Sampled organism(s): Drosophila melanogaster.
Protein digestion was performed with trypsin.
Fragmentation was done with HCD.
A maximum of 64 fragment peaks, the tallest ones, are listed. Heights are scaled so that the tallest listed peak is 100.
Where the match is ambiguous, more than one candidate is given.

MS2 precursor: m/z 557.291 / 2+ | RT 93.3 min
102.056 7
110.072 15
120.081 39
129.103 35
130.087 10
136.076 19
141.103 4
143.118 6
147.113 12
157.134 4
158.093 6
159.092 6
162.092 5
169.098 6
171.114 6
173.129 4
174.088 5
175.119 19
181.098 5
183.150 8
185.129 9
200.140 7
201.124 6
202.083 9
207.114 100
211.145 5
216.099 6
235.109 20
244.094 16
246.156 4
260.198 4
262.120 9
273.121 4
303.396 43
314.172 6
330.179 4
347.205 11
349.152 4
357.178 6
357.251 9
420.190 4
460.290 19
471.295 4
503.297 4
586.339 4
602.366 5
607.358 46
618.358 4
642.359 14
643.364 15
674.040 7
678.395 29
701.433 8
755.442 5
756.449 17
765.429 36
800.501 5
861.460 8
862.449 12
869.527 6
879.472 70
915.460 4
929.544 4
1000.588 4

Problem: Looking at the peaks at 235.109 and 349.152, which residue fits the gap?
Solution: Observed difference: 114.043. Matching residue: asparagine (N). Residue mass: 114.043.

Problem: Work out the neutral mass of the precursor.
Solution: By the relation M = (m/z − 1.00728) × 2, M is 1112.567 Da.

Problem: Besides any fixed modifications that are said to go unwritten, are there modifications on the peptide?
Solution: No modifications to list.

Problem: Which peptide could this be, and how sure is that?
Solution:
* SFNSAFITAR: almost certain

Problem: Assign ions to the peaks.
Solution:
y1: 175.119
y2: 246.156
y3: 347.205
y4: 460.290
y5: 607.358
y6: 678.395
y7: 765.429
y8: 879.472
b2: 235.109
b3: 349.152
y1-NH3: 158.093
y3-NH3: 330.179
y8-H2O: 861.460
y8-NH3: 862.449
a2: 207.114
NS-CO internal: 174.088
NS internal: 202.083
FN internal: 262.120
NSA internal: 273.121
FNSA internal: 420.190
immonium F: 120.081